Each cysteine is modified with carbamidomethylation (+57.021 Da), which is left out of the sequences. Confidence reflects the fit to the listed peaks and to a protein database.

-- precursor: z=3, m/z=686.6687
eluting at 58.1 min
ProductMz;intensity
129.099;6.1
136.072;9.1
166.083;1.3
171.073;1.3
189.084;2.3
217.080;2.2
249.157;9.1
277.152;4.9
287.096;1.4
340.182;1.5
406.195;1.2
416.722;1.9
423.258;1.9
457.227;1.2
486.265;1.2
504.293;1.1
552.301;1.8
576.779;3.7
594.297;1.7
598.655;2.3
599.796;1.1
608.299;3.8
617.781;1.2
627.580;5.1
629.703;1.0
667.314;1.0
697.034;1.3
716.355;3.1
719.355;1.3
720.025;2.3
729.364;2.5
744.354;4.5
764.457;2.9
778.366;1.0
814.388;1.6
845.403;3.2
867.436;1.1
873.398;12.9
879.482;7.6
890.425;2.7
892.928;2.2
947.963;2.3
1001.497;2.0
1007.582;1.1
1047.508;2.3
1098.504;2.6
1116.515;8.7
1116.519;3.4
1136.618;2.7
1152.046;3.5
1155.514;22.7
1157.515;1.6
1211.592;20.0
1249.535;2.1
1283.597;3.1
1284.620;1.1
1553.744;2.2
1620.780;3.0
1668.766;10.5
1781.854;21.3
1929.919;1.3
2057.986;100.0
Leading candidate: YLIDNGVKPEDFNSFGSR (confidence 0.90)
PTMs: none; Elemental formula: C92H136N24O30; Monoisotopic mass: 2056.9854 Da; Precursor mass error: -0.6 ppm; Matched intensity: 55%; Backbone bonds with an ion: 8 of 17; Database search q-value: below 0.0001; Precursor neutral mass: 2056.984 Da
What each peak is:
249.157 a2
277.152 b2
667.314 y6
744.354 b13-H2O 2+
814.388 y7
890.425 b16-NH3 2+
947.963 y17 2+
1155.514 y10
1283.597 y11
1553.744 y14
1668.766 y15
1781.854 y16
2057.986 prec

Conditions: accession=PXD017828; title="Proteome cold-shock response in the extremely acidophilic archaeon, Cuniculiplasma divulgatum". Sample source (organism): Cuniculiplasma divulgatum. Experimental condition: strain: S5 (JCM 30642T); material: cells; medium: modified DSMZ medium 88. Proteins were proteolysed with trypsin.